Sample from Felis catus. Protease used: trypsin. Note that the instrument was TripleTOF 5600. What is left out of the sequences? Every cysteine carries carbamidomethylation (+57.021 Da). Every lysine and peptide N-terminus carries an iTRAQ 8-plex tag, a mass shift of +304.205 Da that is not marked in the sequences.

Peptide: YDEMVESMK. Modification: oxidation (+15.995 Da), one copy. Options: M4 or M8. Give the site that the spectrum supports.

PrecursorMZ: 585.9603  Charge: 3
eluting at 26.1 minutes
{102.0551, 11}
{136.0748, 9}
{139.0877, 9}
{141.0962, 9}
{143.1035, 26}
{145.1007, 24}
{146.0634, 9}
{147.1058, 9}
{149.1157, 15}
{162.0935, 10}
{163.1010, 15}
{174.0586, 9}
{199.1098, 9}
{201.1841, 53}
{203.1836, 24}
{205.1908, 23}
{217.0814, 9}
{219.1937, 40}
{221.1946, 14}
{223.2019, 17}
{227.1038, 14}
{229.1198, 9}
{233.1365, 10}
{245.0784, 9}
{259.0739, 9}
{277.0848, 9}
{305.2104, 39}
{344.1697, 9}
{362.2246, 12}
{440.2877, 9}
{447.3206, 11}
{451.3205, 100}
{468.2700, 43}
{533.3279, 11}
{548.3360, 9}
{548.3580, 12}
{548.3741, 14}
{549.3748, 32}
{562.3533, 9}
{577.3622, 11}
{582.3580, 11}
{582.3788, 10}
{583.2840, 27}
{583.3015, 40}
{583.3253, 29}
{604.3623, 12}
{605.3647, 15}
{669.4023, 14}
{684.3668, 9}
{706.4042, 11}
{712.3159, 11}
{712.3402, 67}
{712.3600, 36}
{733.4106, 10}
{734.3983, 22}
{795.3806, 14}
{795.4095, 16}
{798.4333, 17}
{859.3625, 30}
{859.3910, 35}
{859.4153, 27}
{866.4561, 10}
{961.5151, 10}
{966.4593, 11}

Fits M4, not M8: y3 at 669.4023, y4 at 798.4333 and b4 at 859.3910. Result: site M4, YDEM[+15.9949]VESMK.

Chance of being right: 0.99
Peaks accounted for:
y1	451.32
b3	712.34
b1	468.27
b2	583.30
tag ion	305.21
b4	859.39
y4	798.43
y3	669.40
b4-CH4SO	795.38
immonium E	102.06
y2	582.36
immonium Y	136.07
a1	440.29